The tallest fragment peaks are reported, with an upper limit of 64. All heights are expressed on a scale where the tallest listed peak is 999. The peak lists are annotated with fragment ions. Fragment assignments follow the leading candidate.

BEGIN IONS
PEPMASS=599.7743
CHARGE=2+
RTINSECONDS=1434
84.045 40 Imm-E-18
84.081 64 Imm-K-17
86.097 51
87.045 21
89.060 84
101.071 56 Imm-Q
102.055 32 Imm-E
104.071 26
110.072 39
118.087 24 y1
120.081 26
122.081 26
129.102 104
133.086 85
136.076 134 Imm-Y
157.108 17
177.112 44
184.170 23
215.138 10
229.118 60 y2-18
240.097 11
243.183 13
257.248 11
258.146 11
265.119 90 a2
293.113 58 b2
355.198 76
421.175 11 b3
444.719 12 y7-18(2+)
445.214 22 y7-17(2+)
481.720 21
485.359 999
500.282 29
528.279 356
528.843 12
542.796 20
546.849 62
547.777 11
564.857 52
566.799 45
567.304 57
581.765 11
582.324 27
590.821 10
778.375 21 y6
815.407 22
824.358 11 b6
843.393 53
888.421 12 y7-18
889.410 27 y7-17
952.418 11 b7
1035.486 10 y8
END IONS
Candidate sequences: {"YEQM(ox)KQQEV": "confident, 99%"}
Modifications: oxidation on M4
Chemical formula: C50H79N13O19S
Mass error: +0.4 ppm
Intensity explained: 22%
Bonds covered: 6 of 8
From protein: Gamma-taxilin (TXLNG, Q9NUQ3)
Protein positions: 340-348
Protein's organism: Homo sapiens
Residues the ladder does not order: M4-Q6

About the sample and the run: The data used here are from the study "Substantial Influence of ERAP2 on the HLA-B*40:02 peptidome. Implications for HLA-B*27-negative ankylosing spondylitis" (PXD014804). This sample is of Homo sapiens origin. Sample details: strain: HMy2.C1R transfected with HLA-B*40:02; material: B lymphoblastoid cells; extract: HLA class I-bound peptides (W6/32 immunoaffinity, acid elution). The experiment did not involve protease digestion of the sample. Acquisition: HCD on Q Exactive.